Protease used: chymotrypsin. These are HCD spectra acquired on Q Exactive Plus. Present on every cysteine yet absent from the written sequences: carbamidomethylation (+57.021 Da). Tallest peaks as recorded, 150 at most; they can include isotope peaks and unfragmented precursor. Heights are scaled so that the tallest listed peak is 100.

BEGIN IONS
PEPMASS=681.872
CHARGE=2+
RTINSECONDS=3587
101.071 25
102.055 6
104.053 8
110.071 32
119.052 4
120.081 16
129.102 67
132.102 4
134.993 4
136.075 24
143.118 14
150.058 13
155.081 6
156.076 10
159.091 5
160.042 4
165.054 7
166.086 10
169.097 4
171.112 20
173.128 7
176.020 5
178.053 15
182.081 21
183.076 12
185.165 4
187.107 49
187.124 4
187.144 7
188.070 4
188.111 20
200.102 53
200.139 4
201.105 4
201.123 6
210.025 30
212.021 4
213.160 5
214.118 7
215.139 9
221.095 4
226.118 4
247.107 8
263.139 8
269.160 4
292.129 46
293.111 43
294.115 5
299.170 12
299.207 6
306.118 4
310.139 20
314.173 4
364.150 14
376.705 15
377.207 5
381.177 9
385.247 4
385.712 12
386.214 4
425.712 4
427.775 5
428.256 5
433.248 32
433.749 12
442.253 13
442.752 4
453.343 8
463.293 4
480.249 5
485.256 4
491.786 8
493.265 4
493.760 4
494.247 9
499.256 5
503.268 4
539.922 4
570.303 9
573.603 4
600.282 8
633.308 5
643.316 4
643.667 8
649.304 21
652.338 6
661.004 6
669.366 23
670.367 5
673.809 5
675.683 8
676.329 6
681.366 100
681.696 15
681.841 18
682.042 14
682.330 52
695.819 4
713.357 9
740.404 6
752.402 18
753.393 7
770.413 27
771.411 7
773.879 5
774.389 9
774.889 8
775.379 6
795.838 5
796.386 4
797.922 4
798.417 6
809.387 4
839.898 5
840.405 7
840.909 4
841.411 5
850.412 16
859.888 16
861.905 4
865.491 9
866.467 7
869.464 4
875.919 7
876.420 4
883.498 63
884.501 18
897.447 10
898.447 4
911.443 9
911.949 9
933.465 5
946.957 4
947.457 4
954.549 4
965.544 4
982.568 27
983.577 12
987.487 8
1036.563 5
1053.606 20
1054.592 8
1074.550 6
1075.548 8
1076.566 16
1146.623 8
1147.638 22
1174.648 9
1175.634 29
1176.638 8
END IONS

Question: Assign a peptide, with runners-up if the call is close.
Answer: KNAGQAVTIVAQY
Confidence: high
Next best: none in contention

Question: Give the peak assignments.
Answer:
182.081: y(1)
310.139: y(2)
381.177: y(3)
480.249: y(4)
499.256: b(5)
570.303: b(6)
669.366: b(7)
770.413: b(8)
385.712: b(8)^2
883.498: b(9)
442.253: b(9)^2
982.568: b(10)
491.786: b(10)^2
1053.606: b(11)
292.129: y(2)-18
293.111: y(2)-17
364.150: y(3)-17
226.118: b(2)-17
652.338: b(7)-17
752.402: b(8)-18
753.393: b(8)-17
376.705: b(8)-18^2
865.491: b(9)-18
866.467: b(9)-17
433.248: b(9)-18^2
965.544: b(10)-17
299.170: internal QAV
385.247: internal AVTI
101.071: immonium Q
136.075: immonium Y
294.115: y(2)-17 iso1
377.207: b(8)-18^2 iso1
386.214: b(8)^2 iso1
433.749: b(9)-18^2 iso1
442.752: b(9)^2 iso1
670.367: b(7) iso1
771.411: b(8) iso1
884.501: b(9) iso1
983.577: b(10) iso1